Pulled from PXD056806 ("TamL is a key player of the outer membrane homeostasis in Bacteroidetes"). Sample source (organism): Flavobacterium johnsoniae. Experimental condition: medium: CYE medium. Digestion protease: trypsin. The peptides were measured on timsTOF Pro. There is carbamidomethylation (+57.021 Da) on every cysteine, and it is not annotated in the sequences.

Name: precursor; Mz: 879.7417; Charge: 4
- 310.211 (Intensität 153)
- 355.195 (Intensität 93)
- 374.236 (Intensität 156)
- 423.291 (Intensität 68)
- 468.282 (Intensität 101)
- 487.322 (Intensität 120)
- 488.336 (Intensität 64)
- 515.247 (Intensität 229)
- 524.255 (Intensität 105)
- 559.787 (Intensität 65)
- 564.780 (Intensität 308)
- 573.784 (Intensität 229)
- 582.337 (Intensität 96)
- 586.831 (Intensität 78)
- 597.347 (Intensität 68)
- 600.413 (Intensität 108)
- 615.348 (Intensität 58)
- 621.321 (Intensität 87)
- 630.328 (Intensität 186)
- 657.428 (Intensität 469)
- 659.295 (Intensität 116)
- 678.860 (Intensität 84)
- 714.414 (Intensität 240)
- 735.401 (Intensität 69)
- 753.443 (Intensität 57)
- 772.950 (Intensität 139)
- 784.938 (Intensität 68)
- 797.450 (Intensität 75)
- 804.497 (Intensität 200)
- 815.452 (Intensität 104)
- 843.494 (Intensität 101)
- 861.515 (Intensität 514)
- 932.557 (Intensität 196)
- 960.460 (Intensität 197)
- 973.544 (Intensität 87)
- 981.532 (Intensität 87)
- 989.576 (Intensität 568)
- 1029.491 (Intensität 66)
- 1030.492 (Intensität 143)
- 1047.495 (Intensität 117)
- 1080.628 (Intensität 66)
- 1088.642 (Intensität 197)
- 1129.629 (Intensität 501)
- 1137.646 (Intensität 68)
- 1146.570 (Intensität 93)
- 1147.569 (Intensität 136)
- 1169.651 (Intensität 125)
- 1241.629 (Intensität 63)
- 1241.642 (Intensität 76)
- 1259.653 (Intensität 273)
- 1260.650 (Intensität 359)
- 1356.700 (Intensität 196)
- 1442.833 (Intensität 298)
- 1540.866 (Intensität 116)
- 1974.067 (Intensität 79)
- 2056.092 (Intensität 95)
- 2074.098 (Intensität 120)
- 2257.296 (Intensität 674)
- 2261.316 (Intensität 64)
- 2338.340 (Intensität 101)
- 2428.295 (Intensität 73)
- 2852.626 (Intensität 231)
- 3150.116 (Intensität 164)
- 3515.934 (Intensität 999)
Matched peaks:
374.236 y3
487.322 y4
600.413 y5
657.428 y6
804.497 y7
861.515 y8
932.557 y9
989.576 y10
1088.642 y11
1442.833 y15
1080.628 y22++
2257.296 y23
659.295 b6
960.460 b9
1047.495 b10
524.255 b10++
1146.570 b11
573.784 b11++
1259.653 b12
630.328 b12++
1356.700 b13
678.860 b13++
735.401 b14++
784.938 b15++
2074.098 b20
2428.295 b24
1029.491 b10-H2O
515.247 b10-H2O++
564.780 b11-H2O++
1241.642 b12-H2O
621.321 b12-H2O++
2056.092 b20-H2O
3515.934 precursor
310.211 int. VLP
355.195 int. PSVA
468.282 int. PIVGT
615.348 int. PIVGTF
1260.650 b12 13C
Putative peptide: TADEKNTSLSVLPIVGTFVTPSVAVGAGFGLINIK - almost certain
Chemical formula: C160H263N39O49
Monoisotopic mass: 3514.9287 Da
Error: +2.6 ppm
Share of listed intensity explained: 72%
Bond coverage: 18 of 34
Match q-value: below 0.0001
Source protein: Uncharacterized protein (Fjoh_3442, A5FEB7)
Protein positions: 43-77
Organism: Flavobacterium johnsoniae
Precursor neutral mass: 3514.938 Da
Stretches of unproven order: T1-N6, T7-L9, G16-T20, P21-A24, N33-K35